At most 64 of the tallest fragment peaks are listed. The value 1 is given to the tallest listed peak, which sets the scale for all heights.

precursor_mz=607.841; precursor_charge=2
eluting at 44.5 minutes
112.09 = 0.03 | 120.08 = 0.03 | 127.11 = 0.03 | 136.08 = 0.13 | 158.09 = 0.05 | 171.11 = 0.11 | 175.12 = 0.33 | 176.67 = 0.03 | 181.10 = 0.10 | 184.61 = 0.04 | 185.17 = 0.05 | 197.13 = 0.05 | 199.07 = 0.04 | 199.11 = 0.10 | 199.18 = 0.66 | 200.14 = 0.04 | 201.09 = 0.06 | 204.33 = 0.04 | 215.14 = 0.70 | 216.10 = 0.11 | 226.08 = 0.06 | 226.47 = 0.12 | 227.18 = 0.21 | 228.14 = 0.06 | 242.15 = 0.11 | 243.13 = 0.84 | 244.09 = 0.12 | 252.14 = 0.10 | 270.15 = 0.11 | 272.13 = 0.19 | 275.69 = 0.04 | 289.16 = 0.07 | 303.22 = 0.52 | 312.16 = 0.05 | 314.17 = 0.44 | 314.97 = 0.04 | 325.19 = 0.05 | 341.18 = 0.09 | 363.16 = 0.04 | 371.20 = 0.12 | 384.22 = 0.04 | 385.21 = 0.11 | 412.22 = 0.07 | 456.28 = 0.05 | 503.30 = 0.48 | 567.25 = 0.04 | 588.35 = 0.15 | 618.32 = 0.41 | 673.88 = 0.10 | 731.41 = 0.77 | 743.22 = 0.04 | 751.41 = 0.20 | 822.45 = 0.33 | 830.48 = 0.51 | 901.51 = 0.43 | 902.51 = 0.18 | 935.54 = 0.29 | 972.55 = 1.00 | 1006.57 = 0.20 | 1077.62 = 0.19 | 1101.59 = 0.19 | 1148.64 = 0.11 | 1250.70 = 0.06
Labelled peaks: 112.09 -> imm. R-NH3, 158.09 -> y1-NH3, 171.11 -> int(AV), 175.12 -> y1, 200.14 -> int(LN-CO), 201.09 -> int(EA), 215.14 -> a2, 228.14 -> int(LN), 242.15 -> int(AAV), 243.13 -> b2, 289.16 -> y2, 314.17 -> b3, 371.20 -> int(EAAV), 385.21 -> b4, 503.30 -> y4, 618.32 -> y5, 731.41 -> y6, 830.48 -> y7, 901.51 -> y8, 972.55 -> y9, 1101.59 -> y10
Call: IEAAVLDTLNR (99%)
Backbone bonds with an ion: 9 of 10
Neutral mass: 1213.667 Da
Residues the ladder does not order: T8-L9

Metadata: Peptides were produced with trypsin as the protease. Precursor fragmentation: HCD.